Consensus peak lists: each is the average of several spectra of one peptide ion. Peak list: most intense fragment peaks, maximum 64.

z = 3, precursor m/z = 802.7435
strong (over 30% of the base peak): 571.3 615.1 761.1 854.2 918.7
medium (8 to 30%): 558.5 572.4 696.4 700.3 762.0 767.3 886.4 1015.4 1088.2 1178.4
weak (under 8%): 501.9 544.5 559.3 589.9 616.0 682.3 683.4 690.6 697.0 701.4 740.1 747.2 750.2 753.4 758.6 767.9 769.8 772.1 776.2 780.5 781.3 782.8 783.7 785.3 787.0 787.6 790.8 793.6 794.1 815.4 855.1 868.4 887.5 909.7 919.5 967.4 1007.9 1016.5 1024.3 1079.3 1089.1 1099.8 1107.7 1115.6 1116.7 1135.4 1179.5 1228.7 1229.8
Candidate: HAIARPDAVALIYEADEPNQGR (99%)
Modified residues: none
Molecular formula: C104H164N32O34
Calculated monoisotopic mass: 2405.2088 Da
Matched intensity: 70%
Bonds covered: 7 of 21
From protein: Probable acetyl-coenzyme A synthetase (SPCC191.02c, P78773)
Location: 95-116
Protein's organism: Schizosaccharomyces pombe
Stretches of unproven order: H1-L11, A15-D16, P18-Q20, G21-R22
Ion assignments: 558.5: b11²⁺ | 571.3: y5 | 572.4: y5 13C | 615.1: b12²⁺ | 682.3: y6-H2O | 696.4: b13²⁺ | 700.3: y6 | 701.4: y6 13C | 761.1: b14²⁺ | 854.2: b16²⁺ | 868.4: y8-H2O | 886.4: y8 | 887.5: y8 13C | 918.7: b17²⁺ | 1015.4: y9 | 1016.5: y9 13C | 1088.2: b20²⁺ | 1115.6: b11 | 1178.4: y10 | 1179.5: y10 13C | 1228.7: b12 | 1229.8: b12 13C

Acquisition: The material is from Schizosaccharomyces pombe. The technique used to fragment the peptides was CID. Fragment m/z values are accurate only to about 0.5.